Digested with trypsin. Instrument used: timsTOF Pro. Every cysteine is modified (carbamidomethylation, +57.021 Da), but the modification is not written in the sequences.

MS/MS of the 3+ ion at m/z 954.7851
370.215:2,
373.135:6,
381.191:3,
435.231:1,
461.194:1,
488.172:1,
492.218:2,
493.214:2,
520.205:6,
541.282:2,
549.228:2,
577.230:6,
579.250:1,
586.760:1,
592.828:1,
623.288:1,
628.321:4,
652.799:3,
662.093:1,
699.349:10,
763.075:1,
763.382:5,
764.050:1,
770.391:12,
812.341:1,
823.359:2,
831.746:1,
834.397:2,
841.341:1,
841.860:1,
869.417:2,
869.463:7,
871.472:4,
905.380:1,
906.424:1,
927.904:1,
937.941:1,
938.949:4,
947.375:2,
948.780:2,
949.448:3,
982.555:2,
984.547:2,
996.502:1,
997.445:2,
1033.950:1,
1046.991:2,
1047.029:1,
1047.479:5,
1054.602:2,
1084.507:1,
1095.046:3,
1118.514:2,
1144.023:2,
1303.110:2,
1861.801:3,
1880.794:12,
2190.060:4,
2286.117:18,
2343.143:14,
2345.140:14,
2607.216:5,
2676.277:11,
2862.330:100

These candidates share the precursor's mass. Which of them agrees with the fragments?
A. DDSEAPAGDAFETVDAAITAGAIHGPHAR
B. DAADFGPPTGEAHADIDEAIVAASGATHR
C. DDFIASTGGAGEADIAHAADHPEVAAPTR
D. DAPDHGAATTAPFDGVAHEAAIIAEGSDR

It's B: DAADFGPPTGEAHADIDEAIVAASGATHR.

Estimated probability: 0.99
Fragment ions: precursor 2862.330, y23 2286.117, y24 2343.143, b19 1880.794, y8 770.391, y27 2676.277, y7 699.349, y9 869.463, b6 577.230, b5 520.205, b4 373.135, y15^2 763.382, y6 628.321, y22^2 1095.046, precursor-18^3 948.780, y5 541.282, b20^2 997.445, b21^2 1046.991, y10 982.555, y26^2 1303.110, a6 549.228, y9^2 435.231, b18^2 905.380